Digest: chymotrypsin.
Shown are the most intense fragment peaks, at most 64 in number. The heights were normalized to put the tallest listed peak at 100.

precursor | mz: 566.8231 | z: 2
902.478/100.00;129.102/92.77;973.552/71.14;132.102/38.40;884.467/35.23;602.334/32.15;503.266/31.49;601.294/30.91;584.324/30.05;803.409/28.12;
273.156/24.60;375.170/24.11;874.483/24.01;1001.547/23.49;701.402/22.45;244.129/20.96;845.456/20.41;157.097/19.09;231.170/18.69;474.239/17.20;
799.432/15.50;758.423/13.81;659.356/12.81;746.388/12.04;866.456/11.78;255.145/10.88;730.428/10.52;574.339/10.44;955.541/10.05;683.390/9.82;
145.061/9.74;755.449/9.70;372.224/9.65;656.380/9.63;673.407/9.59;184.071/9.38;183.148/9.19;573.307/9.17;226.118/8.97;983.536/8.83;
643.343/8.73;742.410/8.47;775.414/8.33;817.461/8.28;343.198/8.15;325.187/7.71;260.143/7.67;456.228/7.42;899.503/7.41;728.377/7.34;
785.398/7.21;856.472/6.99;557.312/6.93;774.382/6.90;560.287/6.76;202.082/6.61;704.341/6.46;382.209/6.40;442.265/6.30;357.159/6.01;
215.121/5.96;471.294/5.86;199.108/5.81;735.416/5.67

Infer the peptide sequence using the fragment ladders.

Precursor neutral mass is 1131.632 Da (m/z 566.8231, charge state 2+).

b series, reading in from the N-terminus, initial value a proton (1.007):
b2 260.143: +259.136 = a gap that may be K + M (this step gives no order)
b3 375.170: +115.027 = D
b4 503.266: +128.096 = K
b5 602.334: +99.068 = V
b6 701.402: +99.068 = V
b7 758.423: +57.021 = G
b8 845.456: +87.033 = S
b9 902.478: +57.022 = G
b10 1001.547: +99.069 = V
From the last b ion to the whole peptide (MH+, less water): 113.08 = L/I

That gives [259.136 Da]DKVVGSGVL; these steps do not settle the rest. Each L may be isoleucine.

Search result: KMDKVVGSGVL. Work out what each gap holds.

259.136: KM, 259.135 by calculation
Calculated mass 1131.632 Da; observed 1131.632 Da.

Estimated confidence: very strong
Fragment assignments:
y1	132.102
internal-GSG-H2O	184.071
internal-GSG	202.082
internal-VGS-H2O	226.118
y2	231.170
internal-VGS	244.129
b2	260.143
internal-DKV	343.198
b3-H2O	357.159
b3	375.170
internal-DKVV	442.265
internal-MDKV	474.239
b4	503.266
a5	574.339
b5-H2O	584.324
b5	602.334
a6	673.407
b6-H2O	683.390
b6	701.402
a7	730.428
b7	758.423
a8	817.461
b8	845.456
y9-NH3	856.472
a9	874.483
b9-H2O	884.467
b9	902.478
a10	973.552
b10-H2O	983.536
b10	1001.547